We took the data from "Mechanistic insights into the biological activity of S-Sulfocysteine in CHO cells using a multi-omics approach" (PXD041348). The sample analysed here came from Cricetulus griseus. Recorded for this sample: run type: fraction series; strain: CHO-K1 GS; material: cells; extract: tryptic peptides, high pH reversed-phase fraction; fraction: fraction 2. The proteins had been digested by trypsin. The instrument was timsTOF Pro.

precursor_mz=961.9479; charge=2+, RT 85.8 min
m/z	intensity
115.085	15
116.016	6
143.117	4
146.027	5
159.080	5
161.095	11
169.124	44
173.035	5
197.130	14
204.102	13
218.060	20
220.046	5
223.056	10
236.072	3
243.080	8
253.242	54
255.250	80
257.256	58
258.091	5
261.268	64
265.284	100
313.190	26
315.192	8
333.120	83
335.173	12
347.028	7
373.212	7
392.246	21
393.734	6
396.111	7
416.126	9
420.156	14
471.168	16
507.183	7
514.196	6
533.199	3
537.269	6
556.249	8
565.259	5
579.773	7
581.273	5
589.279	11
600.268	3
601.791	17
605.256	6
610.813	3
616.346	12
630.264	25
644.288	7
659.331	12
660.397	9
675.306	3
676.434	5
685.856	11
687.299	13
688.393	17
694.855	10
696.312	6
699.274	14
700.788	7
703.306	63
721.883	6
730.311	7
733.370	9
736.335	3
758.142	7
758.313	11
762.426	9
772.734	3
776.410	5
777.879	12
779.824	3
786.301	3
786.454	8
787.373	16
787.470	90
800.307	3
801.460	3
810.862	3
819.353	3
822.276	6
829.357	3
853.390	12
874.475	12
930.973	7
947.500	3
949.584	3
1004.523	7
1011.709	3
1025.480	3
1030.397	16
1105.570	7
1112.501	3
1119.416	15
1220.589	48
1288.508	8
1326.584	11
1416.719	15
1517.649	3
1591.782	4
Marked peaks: 236.072 -> y(2)+ +C(cam)G; 333.120 -> y(3)+ +P; 420.156 -> y(4)+ +S; 507.183 -> y(5)+ +S; 703.306 -> y(7)+ +PV; 392.246 -> b(1)+ +(tmtpro)-S; 688.393 -> b(5)+; 787.470 -> b(6)+ +V; 947.500 -> b(7)+ +C(cam); 1004.523 -> b(8)+ +G; 1105.570 -> b(9)+ +T; 1220.589 -> b(10)+ +D; 1416.719 -> b(12)+ +PV; 218.060 -> y(2)-H2O+; 1288.508 -> y(13)-H2O+
Interpretation: (tmtpro)-SPGAAVC(cam)GTDPVSSPC(cam)G
Est. probability: 99%
Mods: a TMTpro tag on the N-terminus, carbamidomethylation on C7 and carbamidomethylation on C16 | Elemental formula: C72[13C]7H128N20[15N]2O29S2 | Monoisotopic mass: 1921.8835 Da | Error: -1.1 ppm | Bond coverage: 11 of 16 | Observed mass: 1921.881 Da | Cleavage: one end was not made by the enzyme